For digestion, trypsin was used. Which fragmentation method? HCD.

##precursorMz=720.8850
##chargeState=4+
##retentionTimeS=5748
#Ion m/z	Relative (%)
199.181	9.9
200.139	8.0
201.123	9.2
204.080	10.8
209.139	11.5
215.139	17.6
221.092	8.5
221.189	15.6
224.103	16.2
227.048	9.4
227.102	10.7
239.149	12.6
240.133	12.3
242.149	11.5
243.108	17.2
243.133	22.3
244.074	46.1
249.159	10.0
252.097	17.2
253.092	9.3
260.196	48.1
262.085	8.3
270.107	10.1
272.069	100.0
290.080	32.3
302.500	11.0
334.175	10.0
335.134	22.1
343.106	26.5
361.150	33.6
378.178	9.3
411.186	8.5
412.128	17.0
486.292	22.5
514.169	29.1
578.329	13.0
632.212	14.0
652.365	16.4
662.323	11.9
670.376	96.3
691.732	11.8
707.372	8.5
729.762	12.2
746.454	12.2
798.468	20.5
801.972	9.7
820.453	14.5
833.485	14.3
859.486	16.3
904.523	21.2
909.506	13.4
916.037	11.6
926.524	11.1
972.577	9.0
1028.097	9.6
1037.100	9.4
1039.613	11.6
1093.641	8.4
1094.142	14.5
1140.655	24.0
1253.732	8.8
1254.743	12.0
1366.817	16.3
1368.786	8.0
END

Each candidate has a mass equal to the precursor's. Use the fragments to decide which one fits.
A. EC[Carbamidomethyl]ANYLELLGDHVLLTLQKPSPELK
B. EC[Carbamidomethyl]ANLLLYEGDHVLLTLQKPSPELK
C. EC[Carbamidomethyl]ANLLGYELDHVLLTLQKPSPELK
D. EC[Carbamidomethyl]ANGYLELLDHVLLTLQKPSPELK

The peptide is EC[Carbamidomethyl]ANGYLELLDHVLLTLQKPSPELK (D).

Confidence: 99%
Labelled peaks:
- 215.139: int(LT)
- 221.092: int(GY)
- 227.102: int(PE)
- 242.149: int(LQ)
- 243.108: int(ANG)
- 243.133: int(LE)
- 253.092: int(DH)
- 260.196: y2
- 262.085: a2
- 272.069: b2-H2O
- 290.080: b2
- 334.175: int(GYL)
- 335.134: int(NGY)
- 343.106: b3-H2O
- 411.186: int(PSPE)
- 486.292: y4
- 514.169: b5-H2O
- 652.365: y6-H2O
- 670.376: y6
- 691.732: y18+++
- 798.468: y7
- 801.972: y14++
- 859.486: y15++
- 909.506: y8-NH3
- 916.037: y16++
- 926.524: y8
- 972.577: y17++
- 1028.097: y18-H2O++
- 1037.100: y18++
- 1039.613: y9
- 1093.641: y19++
- 1094.142: y19++ iso1
- 1140.655: y10
- 1253.732: y11
- 1254.743: y11 iso1
- 1366.817: y12